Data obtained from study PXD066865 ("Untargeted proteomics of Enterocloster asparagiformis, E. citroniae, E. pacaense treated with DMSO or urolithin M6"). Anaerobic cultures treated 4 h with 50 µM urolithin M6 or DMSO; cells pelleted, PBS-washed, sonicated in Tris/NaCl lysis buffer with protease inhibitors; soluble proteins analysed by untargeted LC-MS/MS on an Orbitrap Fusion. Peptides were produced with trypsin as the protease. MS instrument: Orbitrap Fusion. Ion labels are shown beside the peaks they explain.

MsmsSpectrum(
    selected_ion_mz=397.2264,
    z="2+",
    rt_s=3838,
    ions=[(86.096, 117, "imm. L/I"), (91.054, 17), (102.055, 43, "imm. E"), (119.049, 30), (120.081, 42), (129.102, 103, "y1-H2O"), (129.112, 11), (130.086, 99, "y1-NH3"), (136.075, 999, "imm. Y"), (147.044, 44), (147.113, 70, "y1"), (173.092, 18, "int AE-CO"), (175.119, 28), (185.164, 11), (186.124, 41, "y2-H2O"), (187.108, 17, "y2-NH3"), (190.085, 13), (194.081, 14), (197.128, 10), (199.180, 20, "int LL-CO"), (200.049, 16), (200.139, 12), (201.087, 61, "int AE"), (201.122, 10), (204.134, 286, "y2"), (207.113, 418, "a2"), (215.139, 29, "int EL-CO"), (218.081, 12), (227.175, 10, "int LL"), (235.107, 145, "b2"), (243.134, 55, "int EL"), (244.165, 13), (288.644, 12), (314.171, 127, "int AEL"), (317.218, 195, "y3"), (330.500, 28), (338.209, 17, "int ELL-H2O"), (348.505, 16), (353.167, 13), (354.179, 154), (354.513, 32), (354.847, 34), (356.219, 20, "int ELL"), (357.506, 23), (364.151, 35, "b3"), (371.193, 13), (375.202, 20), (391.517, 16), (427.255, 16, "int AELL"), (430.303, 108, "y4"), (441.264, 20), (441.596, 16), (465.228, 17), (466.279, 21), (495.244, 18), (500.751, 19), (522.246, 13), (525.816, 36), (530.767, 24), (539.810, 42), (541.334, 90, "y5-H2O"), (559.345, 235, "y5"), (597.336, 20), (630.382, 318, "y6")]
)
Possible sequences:
1. YAELLGK [0.99]
Mods: none | Formula: C37H60N8O11 | Monoisotopic mass: 792.4382 Da | Error: +0.1 ppm | Explained intensity: 81% | Bond coverage: 6 of 6 | Protein match: D-ribose ABC transporter substrate-binding protein (WMQ36_02005, A0ABV1D021) | Protein positions: 200-206 | Protein's organism: Enterocloster hominis | Stretches of unproven order: none